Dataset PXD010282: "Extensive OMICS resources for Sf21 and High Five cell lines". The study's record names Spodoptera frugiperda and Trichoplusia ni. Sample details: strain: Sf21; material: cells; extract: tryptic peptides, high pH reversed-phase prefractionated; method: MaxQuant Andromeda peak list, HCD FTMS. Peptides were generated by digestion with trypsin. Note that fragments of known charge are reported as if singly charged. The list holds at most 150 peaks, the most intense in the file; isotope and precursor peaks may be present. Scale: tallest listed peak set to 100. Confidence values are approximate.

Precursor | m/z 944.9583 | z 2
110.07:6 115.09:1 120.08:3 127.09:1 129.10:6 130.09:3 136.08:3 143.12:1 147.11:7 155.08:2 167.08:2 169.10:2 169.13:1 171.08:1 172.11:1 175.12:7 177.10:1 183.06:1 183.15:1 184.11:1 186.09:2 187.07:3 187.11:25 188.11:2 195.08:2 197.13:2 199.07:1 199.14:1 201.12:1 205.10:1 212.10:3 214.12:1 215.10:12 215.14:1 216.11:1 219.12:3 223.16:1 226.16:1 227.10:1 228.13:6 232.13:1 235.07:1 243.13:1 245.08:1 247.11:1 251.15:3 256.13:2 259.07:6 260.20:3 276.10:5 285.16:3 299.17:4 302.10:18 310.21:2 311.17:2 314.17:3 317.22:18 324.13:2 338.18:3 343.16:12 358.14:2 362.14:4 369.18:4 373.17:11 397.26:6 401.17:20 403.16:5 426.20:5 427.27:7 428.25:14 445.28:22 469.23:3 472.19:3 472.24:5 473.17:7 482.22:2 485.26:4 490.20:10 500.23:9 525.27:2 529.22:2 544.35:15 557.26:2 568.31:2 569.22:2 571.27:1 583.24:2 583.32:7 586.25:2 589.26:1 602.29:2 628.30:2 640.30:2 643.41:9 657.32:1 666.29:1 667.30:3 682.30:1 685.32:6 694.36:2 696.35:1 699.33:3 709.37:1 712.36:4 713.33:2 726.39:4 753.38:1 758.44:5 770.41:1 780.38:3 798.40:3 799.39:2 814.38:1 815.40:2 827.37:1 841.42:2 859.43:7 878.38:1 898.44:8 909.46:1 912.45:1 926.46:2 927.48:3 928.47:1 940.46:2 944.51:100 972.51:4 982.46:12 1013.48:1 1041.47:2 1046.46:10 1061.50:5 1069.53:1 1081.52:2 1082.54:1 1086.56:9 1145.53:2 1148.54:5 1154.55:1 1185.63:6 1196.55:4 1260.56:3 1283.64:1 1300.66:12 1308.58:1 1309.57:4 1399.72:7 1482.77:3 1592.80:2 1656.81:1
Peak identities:
147.11  y1 +K
260.20  y2 +L
397.26  y3 +H
583.32  y5 +GE
712.36  y6 +E
859.43  y7 +F
972.51  y8 +L
1086.56  y9 +N
1185.63  y10 +V
1300.66  y11 +D
1399.72  y12 +V
215.10  b2 +DV
343.16  b3 +Q
490.20  b4 +M[Oxidation]
589.26  b5 +V
129.10  y1-H2O
130.09  y1-NH3
694.36  y6-H2O
841.42  y7-H2O
1069.53  y9-NH3
1283.64  y11-NH3
1482.77  y13-CH4SO
1656.81  y14-H2O
426.20  b4-CH4SO
472.19  b4-H2O
473.17  b4-NH3
525.27  b5-CH4SO
640.30  b6-CH4SO
187.11  a2
314.17  internal-VDV
324.13  internal-GEH
362.14  internal-M[Oxidation]VD
110.07  immonium H
120.08  immonium F
188.11  a2 13C
216.11  b2 13C
Likeliest peptide: DVQM[Oxidation]VDVNLFEGEHLK
ID confidence: confident, 99%
Calculated monoisotopic mass: 1887.9037 Da | Precursor mass error: -0.9 ppm | Backbone bonds with an ion: 13 of 15 | Order not fixed by the main ion series: D1-V2, G12-E13